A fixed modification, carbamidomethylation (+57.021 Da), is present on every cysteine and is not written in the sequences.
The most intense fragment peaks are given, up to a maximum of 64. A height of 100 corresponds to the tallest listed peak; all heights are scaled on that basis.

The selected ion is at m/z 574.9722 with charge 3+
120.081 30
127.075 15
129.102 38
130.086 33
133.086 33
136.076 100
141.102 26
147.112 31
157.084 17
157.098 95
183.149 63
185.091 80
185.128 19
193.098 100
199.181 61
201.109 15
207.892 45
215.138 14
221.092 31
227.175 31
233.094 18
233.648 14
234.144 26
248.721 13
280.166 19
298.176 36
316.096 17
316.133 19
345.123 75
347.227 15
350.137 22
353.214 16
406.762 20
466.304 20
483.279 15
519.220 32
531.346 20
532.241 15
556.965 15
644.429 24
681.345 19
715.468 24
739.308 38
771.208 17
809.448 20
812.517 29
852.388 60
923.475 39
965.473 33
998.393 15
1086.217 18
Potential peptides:
1) GYEVTMTEPALALLSK (prob. 0.99)
Modifications: none | Chemical formula: C77H127N17O25S | Mass error: +2.2 ppm | Explained intensity: 33% | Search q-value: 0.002 | Stretches of unproven order: G1-Y2, V4-E8, A12-L13
Ion assignments:
ion	m/z
y1 +K	147.112
y2 +S	234.144
y3 +L	347.227
y5 +AL	531.346
y6 +L	644.429
y7 +A	715.468
y8 +P	812.517
y8²⁺	406.762
b2 +GY	221.092
b3 +E	350.137
y1-H2O	129.102
y1-NH3	130.086
b5-H2O	532.241
a2	193.098
PALA internal	353.214
Imm-Y	136.076

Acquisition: Digest: trypsin. Fragmentation was carried out by HCD, with Q Exactive as the instrument.